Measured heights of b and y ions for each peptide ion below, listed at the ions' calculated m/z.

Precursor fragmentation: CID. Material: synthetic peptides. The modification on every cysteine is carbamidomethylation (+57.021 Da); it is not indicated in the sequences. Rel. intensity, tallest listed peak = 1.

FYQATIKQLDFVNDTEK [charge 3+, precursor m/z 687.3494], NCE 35
(276.1554,0.018) [y2+]
(311.1390,0.186) [b2+]
(353.1743,0.017) [y6++]
(377.2031,0.054) [y3+]
(426.7085,0.061) [y7++]
(426.7343,0.061) [b7++]
(439.1976,0.197) [b3+]
(484.2220,0.040) [y8++]
(490.7636,0.081) [b8++]
(492.2300,0.093) [y4+]
(510.2347,0.126) [b4+]
(540.7640,0.068) [y9++]
(547.3057,0.216) [b9++]
(604.7933,0.623) [y10++]
(604.8192,0.623) [b10++]
(606.2729,0.361) [y5+]
(611.2824,0.084) [b5+]
(668.8408,0.156) [y11++]
(678.3533,0.750) [b11++]
(705.3414,0.252) [y6+]
(724.3665,0.108) [b6+]
(725.3828,0.221) [y12++]
(727.8876,0.206) [b12++]
(775.9067,0.344) [y13++]
(784.9090,0.071) [b13++]
(811.4252,0.702) [y14++]
(842.4225,0.048) [b14++]
(852.4098,0.244) [y7+]
(852.4614,0.244) [b7+]
(875.4545,1.000) [y15++]
(956.9862,0.119) [y16++]
(957.4677,0.119) [b16++]
(967.4367,0.282) [y8+]
(980.5200,0.062) [b8+]
(1080.5208,0.041) [y9+]
(1093.6040,0.061) [b9+]
(1208.5793,0.074) [y10+]
(1208.6310,0.074) [b10+]
(1449.7584,0.002) [y12+]

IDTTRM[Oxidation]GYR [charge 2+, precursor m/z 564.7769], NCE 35
(175.1190,0.022) [y1+]
(229.1183,0.011) [b2+]
(294.1610,0.010) [b5++]
(330.1660,0.006) [b3+]
(338.1823,0.004) [y2+]
(349.6738,0.003) [y5++]
(395.2037,0.017) [y3+]
(396.1895,0.004) [b7++]
(400.1976,0.006) [y6++]
(431.2137,0.012) [b4+]
(450.7214,1.000) [y7++]
(477.7211,0.002) [b8++]
(508.2349,0.043) [y8++]
(542.2391,0.081) [y4+]
(587.3148,0.030) [b5+]
(698.3403,0.002) [y5+]
(734.3502,0.008) [b6+]
(791.3716,0.005) [b7+]
(799.3879,0.002) [y6+]
(900.4356,0.001) [y7+]
(954.4349,0.061) [b8+]
(1015.4626,0.001) [y8+]

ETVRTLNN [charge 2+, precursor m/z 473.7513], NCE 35
(133.0608,0.011) [y1+]
(231.0975,0.492) [b2+]
(247.1037,1.000) [y2+]
(294.1610,0.089) [b5++]
(309.1719,0.012) [y5++]
(330.1660,0.045) [b3+]
(350.7030,0.015) [b6++]
(358.7061,0.140) [y6++]
(360.1878,0.172) [y3+]
(407.7245,0.239) [b7++]
(409.2299,0.027) [y7++]
(461.2354,0.294) [y4+]
(486.2671,0.089) [b4+]
(587.3148,0.087) [b5+]
(617.3365,0.212) [y5+]
(700.3988,0.261) [b6+]
(716.4050,0.839) [y6+]
(814.4418,0.275) [b7+]
(817.4526,0.014) [y7+]